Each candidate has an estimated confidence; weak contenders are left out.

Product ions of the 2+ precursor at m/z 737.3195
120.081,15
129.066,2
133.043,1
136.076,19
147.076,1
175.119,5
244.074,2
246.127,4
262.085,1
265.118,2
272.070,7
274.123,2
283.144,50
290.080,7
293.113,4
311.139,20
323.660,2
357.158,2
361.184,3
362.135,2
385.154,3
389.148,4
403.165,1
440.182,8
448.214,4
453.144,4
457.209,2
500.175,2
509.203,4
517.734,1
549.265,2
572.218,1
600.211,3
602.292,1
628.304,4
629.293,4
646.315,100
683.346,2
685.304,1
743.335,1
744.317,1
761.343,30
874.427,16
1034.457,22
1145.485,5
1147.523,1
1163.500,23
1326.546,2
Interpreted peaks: 175.119: y1 +R, 361.184: y3 +GE, 448.214: y4 +S, 549.265: y5 +T, 646.315: y6 +P, 323.660: y6++, 761.343: y7 +D, 874.427: y8 +I, 1034.457: y9 +C[Carbamidomethyl], 517.734: y9++, 1163.500: y10 +E, 311.139: b2 +FY, 440.182: b3 +E, 600.211: b4 +C[Carbamidomethyl], 628.304: y6-H2O, 629.293: y6-NH3, 743.335: y7-H2O, 744.317: y7-NH3, 1145.485: y10-H2O, 283.144: a2, 572.218: a4, 246.127: internal-C[Carbamidomethyl]I-CO, 262.085: internal-EC[Carbamidomethyl]-CO, 265.118: internal-YE-CO, 272.070: internal-EC[Carbamidomethyl]-H2O, 274.123: internal-C[Carbamidomethyl]I, 290.080: internal-EC[Carbamidomethyl], 293.113: internal-YE, 385.154: internal-EC[Carbamidomethyl]I-H2O, 389.148: internal-C[Carbamidomethyl]ID, 403.165: internal-EC[Carbamidomethyl]I, 453.144: internal-YEC[Carbamidomethyl], 120.081: imm F, 133.043: imm C(cam), 136.076: imm Y
Match: FYEC[Carbamidomethyl]IDPTSGER, 99%
PTMs: carbamidomethylation on C4; Chemical formula: C63H92N16O23S; Calculated mass: 1472.6242 Da; Intensity explained: 94%; Residues whose order the peaks leave open: F1-Y2, G10-E11

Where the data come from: Recorded for this sample: run type: standard. Fragment ions were generated by HCD. Material: synthetic peptides.